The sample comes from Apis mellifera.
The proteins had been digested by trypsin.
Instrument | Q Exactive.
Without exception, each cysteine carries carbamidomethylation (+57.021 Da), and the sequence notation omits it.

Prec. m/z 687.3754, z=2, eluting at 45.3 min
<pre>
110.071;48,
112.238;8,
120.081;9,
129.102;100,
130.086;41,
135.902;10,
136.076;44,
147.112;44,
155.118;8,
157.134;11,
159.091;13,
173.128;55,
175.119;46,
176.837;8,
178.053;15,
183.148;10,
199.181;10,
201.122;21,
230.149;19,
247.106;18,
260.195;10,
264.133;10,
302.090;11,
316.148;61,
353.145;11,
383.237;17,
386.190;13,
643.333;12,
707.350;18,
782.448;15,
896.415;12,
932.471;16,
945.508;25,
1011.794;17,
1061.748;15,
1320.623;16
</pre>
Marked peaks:
147.112,y1 +K
383.237,y3 +HV
782.448,y7
945.508,y8 +Y
201.122,b2 +SL
316.148,b3 +D
129.102,y1-H2O
130.086,y1-NH3
173.128,a2
110.071,imm H
136.076,imm Y
Candidate peptides: {"SLDLYSNVVHVK": 0.99}
Chemical formula: C62H100N16O19
Mass error: +0.9 ppm
Share of listed intensity explained: 58%
Cleavages seen: 6 of 11
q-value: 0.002
Species: Apis mellifera
Observed mass: 1372.736 Da